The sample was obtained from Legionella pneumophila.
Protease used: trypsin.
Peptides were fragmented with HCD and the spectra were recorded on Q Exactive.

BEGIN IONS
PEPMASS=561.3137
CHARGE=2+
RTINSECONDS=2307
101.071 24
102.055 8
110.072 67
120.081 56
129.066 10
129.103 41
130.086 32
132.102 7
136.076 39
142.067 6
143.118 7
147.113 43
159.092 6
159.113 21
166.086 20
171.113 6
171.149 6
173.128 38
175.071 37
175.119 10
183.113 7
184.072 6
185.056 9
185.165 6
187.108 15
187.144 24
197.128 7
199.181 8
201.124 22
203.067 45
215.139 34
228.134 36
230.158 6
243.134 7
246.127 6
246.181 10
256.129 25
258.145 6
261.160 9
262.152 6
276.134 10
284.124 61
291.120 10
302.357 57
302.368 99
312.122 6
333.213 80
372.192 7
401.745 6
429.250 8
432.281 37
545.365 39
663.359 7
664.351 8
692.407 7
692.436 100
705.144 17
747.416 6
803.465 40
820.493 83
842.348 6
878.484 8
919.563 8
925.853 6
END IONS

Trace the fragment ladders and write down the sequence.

Converting the precursor at m/z 561.3137 (2+) to neutral mass gives 1120.613 Da.

From a start of water plus a proton (19.018), the y ions read from the C-terminal end:
y1 147.113: +128.095 = K
y2 246.181: +99.068 = V
y3 333.213: +87.032 = S
y4 432.281: +99.068 = V
y5 545.365: +113.084 = L/I
y6 692.436: +147.071 = F
y7 820.493: +128.057 = Q
y8 919.563: +99.070 = V
Subtract the last y ion from the whole peptide (MH+): 202.06 = a gap that could be D + S

That gives (202.06 Da)VQFLVSVK; these steps do not settle the rest. I and L are not distinguished.

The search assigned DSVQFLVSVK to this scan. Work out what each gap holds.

The gap of 202.06 is DS, calculated 202.059.
The whole peptide comes to 1120.613 Da, against 1120.613 measured.

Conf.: very high, 99%
Interpreted peaks:
147.113,y1 +K
246.181,y2 +V
333.213,y3 +S
432.281,y4 +V
545.365,y5 +L
692.436,y6 +F
820.493,y7 +Q
919.563,y8 +V
203.067,b2 +DS
129.103,y1-H2O
130.086,y1-NH3
803.465,y7-NH3
401.745,y7-H2O^2
185.056,b2-H2O
284.124,b3-H2O
175.071,a2
159.113,SV-CO internal
187.108,SV internal
228.134,VQ internal
261.160,FL internal
276.134,QF internal
101.071,imm. Q
120.081,imm. F